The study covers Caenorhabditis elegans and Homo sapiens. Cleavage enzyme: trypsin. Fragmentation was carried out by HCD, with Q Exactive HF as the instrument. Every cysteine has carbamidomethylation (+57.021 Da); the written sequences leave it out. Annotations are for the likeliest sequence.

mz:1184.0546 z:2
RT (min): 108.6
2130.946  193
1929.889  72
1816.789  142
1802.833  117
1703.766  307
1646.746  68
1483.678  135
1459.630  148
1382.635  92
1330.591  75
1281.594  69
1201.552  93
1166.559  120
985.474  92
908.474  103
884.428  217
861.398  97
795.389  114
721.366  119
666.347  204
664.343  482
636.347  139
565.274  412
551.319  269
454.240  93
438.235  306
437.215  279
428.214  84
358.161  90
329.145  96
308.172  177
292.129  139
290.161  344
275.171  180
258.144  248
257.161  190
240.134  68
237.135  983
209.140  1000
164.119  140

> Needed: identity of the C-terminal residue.
K, lysine.

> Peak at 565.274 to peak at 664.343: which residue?
With a residue mass of 99.068, valine (V) matches the gap of 99.069.

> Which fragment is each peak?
{"209.140": "a2", "237.135": "b2", "257.161": "y2-H2O", "258.144": "y2-NH3", "275.171": "y2", "290.161": "b3-H2O", "292.129": "internal YQ", "308.172": "b3", "329.145": "internal AEQ", "358.161": "internal LED", "428.214": "internal VAEQ", "437.215": "b4", "438.235": "y3", "551.319": "y4", "565.274": "b5", "636.347": "a6", "664.343": "b6", "666.347": "y5", "721.366": "b7", "795.389": "y6", "884.428": "b8", "908.474": "y7", "985.474": "b9", "1166.559": "y9", "1201.552": "b11", "1281.594": "y10", "1330.591": "b12", "1382.635": "y11", "1459.630": "b13", "1483.678": "y12", "1646.746": "y13", "1703.766": "y14", "1802.833": "y15", "1816.789": "b16", "1929.889": "b17"}

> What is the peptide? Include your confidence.
HVAEQVGYTTDEELEDLYQK
P(correct): 99%

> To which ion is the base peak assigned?
The signal at m/z 209.140 corresponds to a2, namely the first 2 residues (HV), charge 1+, minus CO.

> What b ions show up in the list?
b2, b3, b4, b5, b6, b7, b8, b9, b11, b12, b13, b16 and b17.